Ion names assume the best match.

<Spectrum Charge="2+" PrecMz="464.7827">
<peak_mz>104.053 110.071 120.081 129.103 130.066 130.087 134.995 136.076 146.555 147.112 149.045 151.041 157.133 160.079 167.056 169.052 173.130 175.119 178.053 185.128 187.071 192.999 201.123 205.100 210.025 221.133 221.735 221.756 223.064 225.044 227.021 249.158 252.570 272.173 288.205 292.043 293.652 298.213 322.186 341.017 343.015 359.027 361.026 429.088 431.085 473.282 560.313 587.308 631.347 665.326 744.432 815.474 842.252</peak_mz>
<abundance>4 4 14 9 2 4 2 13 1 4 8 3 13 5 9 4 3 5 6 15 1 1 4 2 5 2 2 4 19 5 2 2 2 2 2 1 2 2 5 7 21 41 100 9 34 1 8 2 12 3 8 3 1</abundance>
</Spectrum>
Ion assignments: 175.119 -> y1 +R | 473.282 -> y4 +LAN | 560.313 -> y5 +S | 631.347 -> y6 +A | 744.432 -> y7 +L | 815.474 -> y8 +A | 185.128 -> b2 +LA | 298.213 -> b3 +L | 157.133 -> a2
Interpretation: LALASLANR
Chance of being right: 99%
Modifications: none
Calculated mass: 927.5502 Da
Cleavages seen: 6 of 8
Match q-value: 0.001
Residues whose order the peaks leave open: L6-N8

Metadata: Peptides were generated by digestion with trypsin. Tandem mass spectra were obtained on Orbitrap Fusion. Fragment m/z values are singly charged equivalents where a charge could be assigned, and as recorded otherwise.